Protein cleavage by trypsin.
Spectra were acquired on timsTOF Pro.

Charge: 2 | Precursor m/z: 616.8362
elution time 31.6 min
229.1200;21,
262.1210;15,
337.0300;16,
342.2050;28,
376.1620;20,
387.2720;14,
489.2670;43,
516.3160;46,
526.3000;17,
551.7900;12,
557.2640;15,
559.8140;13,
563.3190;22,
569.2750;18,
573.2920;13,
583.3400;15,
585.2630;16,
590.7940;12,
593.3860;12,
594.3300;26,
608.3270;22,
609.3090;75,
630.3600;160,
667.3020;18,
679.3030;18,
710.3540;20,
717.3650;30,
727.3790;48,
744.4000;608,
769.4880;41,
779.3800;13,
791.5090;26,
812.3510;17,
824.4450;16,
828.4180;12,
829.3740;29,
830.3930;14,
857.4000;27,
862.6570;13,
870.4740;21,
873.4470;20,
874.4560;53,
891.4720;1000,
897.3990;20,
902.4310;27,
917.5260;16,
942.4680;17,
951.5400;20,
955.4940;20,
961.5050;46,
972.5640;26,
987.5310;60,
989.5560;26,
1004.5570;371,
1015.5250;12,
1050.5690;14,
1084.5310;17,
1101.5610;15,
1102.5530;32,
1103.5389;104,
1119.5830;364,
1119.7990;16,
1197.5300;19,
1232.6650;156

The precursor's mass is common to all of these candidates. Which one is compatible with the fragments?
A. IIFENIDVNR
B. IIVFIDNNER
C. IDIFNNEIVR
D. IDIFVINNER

Option C. For the b and y ions, the match counts are 1 for A, 1 for B, 11 for C and 7 for D.

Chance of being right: 0.99
Labelled peaks: y(3)+ 387.2720 | y(4)+ 516.3160 | y(5)+ 630.3600 | y(6)+ 744.4000 | y(7)+ 891.4720 | y(8)+ 1004.5570 | y(9)+ 1119.5830 | b(2)+ 229.1200 | b(3)+ 342.2050 | b(4)+ 489.2670 | b(6)+ 717.3650 | y(6)-NH3+ 727.3790 | y(7)-H2O+ 873.4470 | y(7)-NH3+ 874.4560 | y(8)-NH3+ 987.5310 | y(9)-H2O+ 1101.5610 | y(9)-NH3+ 1102.5530 | y(9)-NH3++ 551.7900 | b(7)-NH3+ 829.3740 | b(8)-NH3+ 942.4680 | prec-NH3++ 608.3270 | prec+ 1232.6650 | int(FN) 262.1210 | int(FNN) 376.1620